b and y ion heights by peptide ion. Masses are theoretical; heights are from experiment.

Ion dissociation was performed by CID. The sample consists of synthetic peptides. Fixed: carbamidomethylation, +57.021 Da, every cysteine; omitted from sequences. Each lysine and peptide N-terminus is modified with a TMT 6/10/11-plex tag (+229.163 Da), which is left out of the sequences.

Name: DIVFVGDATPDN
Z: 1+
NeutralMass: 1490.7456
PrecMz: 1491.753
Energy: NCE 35
m/z        Height     Annotation
================================
1147.620   100        b9
975.535    68         b7
803.486    42         b5
1046.572   37         b8
1359.699   37         b11
704.418    28         b4
557.350    17         b3
860.508    9          b6
458.281    6          b2
935.411    2          y9
1244.672   1          b10

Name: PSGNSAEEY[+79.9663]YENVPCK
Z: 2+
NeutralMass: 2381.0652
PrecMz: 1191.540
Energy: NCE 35
m/z        Height     Annotation
================================
633.359    100        y3
1749.721   57         b13
1138.576   13         y7
1650.652   13         b12
846.471    12         y5
872.431    12         b7
732.428    11         y4
1001.474   11         b8
1536.609   11         b11
376.276    9          y1
743.389    7          b6
975.513    7          y6
1381.606   6          y8
1407.567   6          b10
585.319    5          b4
672.351    5          b5
1244.503   5          b9
536.306    3          y2
1510.649   3          y9
1710.728   3          y11
1797.760   3          y12
414.255    2          b2
855.868    2          y11^2+
1968.825   2          y14
984.916    1          y14^2+
1911.803   1          y13

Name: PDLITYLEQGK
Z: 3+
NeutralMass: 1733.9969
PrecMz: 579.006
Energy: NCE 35
m/z        Height     Annotation
================================
561.356    100        y3
690.398    56         y4
433.297    55         y2
803.482    32         y5
376.276    14         y1
327.223    5          b1
402.245    2          y5^2+
555.334    2          b3
590.842    2          y8^2+
668.418    2          b4
932.529    2          b6
281.182    1          y3^2+
442.250    1          b2
483.777    1          y6^2+
534.300    1          y7^2+
1045.613   1          b7

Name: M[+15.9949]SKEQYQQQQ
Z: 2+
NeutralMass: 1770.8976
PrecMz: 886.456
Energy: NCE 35
m/z        Height     Annotation
================================
813.422    100        b9^2+
749.392    41         b8^2+
822.374    25         y6
685.363    20         b7^2+
1241.660   20         b6
694.315    14         y5
1369.719   14         b7
950.538    10         b4
403.194    6          y3
821.496    6          b3
1078.597   6          b5
1308.675   6          y8
1395.707   6          y9
531.252    4          y4
621.334    4          b6^2+
275.135    2          y2
698.357    2          y9^2+
1497.777   2          b8

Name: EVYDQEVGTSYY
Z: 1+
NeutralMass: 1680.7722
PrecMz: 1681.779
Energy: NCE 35
m/z        Height     Annotation
================================
736.371    100        b4
993.473    89         b6
1092.541   83         b7
1250.610   35         b9
864.430    31         b5
1149.562   31         b8
1337.642   23         b10
1500.706   23         b11
621.345    8          b3

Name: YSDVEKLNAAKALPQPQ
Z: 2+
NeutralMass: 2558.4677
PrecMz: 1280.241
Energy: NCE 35
m/z        Height     Annotation
================================
1046.125   100        b13^2+
1158.680   66         b15^2+
989.582    53         b12^2+
954.064    28         b11^2+
595.292    7          b3
983.099    7          y14^2+
1180.661   5          b6
1478.826   5          b9
1549.863   5          b10
1978.158   5          b12
1407.788   4          b8
823.404    3          b5
1010.620   3          y7
1081.657   3          y8
1094.651   3          b14^2+
1152.694   3          y9
1293.745   3          b7
1907.120   3          b11
469.241    2          y4
1084.128   2          y16^2+
1379.821   2          y11
1737.079   2          y12
1965.190   2          y14
694.361    1          b4
1207.207   1          b16^2+
1266.737   1          y10

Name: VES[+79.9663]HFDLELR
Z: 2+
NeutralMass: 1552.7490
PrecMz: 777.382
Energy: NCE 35
m/z        Height     Annotation
================================
530.330    100        y4
1024.434   68         b6
762.339    58         b4
929.484    57         y7
288.203    46         y2
690.326    43         b9^2+
458.281    34         b2
1096.482   25         y8
1379.645   24         b9
1266.561   21         b8
645.357    20         y5
417.246    16         y3
329.239    14         b1
633.784    12         b8^2+
792.425    12         y6
909.407    12         b5
1137.518   12         b7
512.721    10         b6^2+
613.266    9          y9^2+
548.745    8          y8^2+
1225.525   4          y9
455.207    3          b5^2+
625.280    2          b3
396.716    1          y6^2+
569.263    1          b7^2+

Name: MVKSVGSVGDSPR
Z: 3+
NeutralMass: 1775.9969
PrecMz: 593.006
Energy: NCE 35
m/z        Height     Annotation
================================
709.908    100        b10^2+
359.204    44         y3
774.374    18         y8
502.322    17         b5^2+
753.424    16         b11^2+
452.788    10         b4^2+
574.349    9          b7^2+
801.950    6          b12^2+
531.252    5          y5
623.883    5          b8^2+
361.211    4          b1
409.272    4          b3^2+
652.394    4          b9^2+
659.370    4          y11^2+
708.904    4          y12^2+
175.119    3          y1
960.474    3          y10
272.172    2          y2
460.279    2          b2
630.321    2          y6
717.353    2          y7
873.442    2          y9

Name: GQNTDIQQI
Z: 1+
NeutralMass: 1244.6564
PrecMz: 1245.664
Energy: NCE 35
m/z        Height     Annotation
================================
745.368    100        b5
1114.569   56         b8
986.510    48         b7
858.452    41         b6
529.293    6          b3
630.341    6          b4
415.250    3          b2
501.303    1          y4

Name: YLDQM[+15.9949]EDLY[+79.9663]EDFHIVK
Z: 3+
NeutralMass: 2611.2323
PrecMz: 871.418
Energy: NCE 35
m/z        Height     Annotation
================================
475.344    100        y2
588.428    79         y3
1012.913   73         b13^2+
376.276    58         y1
621.345    53         b3
1069.455   53         b14^2+
736.873    46         y9^2+
987.582    35         y6
1118.989   31         b15^2+
725.487    30         y4
1140.508   23         b7
436.781    18         y5^2+
363.247    17         y4^2+
749.403    17         b4
1740.691   15         b11
794.387    14         y10^2+
680.331    12         y8^2+
1253.592   12         b8
494.295    11         y6^2+
506.318    10         b2
1025.481   10         b6
1110.510   10         y15^2+
858.908    9          y11^2+
1116.625   8          y7
1887.760   8          b12
393.234    6          b1
1053.968   5          y14^2+
896.439    4          b5
1496.622   4          b9
558.816    3          y7^2+
932.425    3          y12^2+
1359.655   3          y8
1587.766   3          y10
1625.664   3          b10
996.455    1          y13^2+

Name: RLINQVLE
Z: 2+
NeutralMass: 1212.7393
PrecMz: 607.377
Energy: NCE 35
m/z        Height     Annotation
================================
477.308    100        b6^2+
533.850    85         b7^2+
427.774    62         b5^2+
953.609    20         b6
854.541    11         b5
261.145    7          y2
363.745    5          b4^2+
726.482    5          b4
386.271    3          b1
1066.693   3          b7
499.355    2          b2
612.439    2          b3

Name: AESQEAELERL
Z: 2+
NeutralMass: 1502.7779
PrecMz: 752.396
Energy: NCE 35
m/z        Height     Annotation
================================
974.463    100        b7
686.849    70         b10^2+
774.383    65         b5
730.409    60         y6
530.330    45         y4
1074.543   45         y9
430.250    40         b2
1216.589   40         b9
845.420    30         b6
645.341    25         b4
1087.547   25         b8
1203.585   20         y10
288.203    15         y2
301.207    10         b1
417.246    10         y3
517.282    10         b3
659.372    10         y5
859.452    10         y7
987.511    10         y8